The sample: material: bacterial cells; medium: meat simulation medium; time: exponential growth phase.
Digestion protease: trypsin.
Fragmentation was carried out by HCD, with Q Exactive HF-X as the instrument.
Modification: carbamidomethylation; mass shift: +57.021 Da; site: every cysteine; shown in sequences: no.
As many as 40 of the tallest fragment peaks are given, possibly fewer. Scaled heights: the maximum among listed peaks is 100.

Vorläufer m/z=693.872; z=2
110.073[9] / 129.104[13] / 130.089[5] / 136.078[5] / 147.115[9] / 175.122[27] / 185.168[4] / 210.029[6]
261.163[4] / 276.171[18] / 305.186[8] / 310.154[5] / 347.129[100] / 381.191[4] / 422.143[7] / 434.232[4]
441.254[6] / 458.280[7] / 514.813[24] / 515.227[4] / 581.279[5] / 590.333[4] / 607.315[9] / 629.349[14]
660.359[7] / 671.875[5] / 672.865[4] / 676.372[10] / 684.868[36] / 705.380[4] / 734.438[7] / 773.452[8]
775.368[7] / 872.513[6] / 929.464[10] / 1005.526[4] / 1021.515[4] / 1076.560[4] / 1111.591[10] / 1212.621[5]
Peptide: ENDRVIAMPSVR
Estimated probability: 99%
Theoretical neutral mass: 1385.7085 Da | Explained intensity: 36% | Backbone bonds with an ion: 7 of 11 | Neutral mass: 1385.729 Da | Order not fixed by the main ion series: N2-D3, A7-M8, P9-V11
Ion assignments:
110.073[9] ? / 129.104[13] ? / 130.089[5] ? / 136.078[5] ? / 147.115[9] ? / 175.122[27] y1 / 185.168[4] ? / 210.029[6] ?
261.163[4] ? / 276.171[18] ? / 305.186[8] ? / 310.154[5] ? / 347.129[100] ? / 381.191[4] ? / 422.143[7] ? / 434.232[4] ?
441.254[6] y4-17 / 458.280[7] y4 / 514.813[24] y9^2+ / 515.227[4] b4 / 581.279[5] ? / 590.333[4] ? / 607.315[9] ? / 629.349[14] y11^2+
660.359[7] y6 / 671.875[5] ? / 672.865[4] ? / 676.372[10] ? / 684.868[36] p-18^2+ / 705.380[4] ? / 734.438[7] ? / 773.452[8] y7
775.368[7] ? / 872.513[6] y8 / 929.464[10] b8 / 1005.526[4] ? / 1021.515[4] ? / 1076.560[4] ? / 1111.591[10] ? / 1212.621[5] b11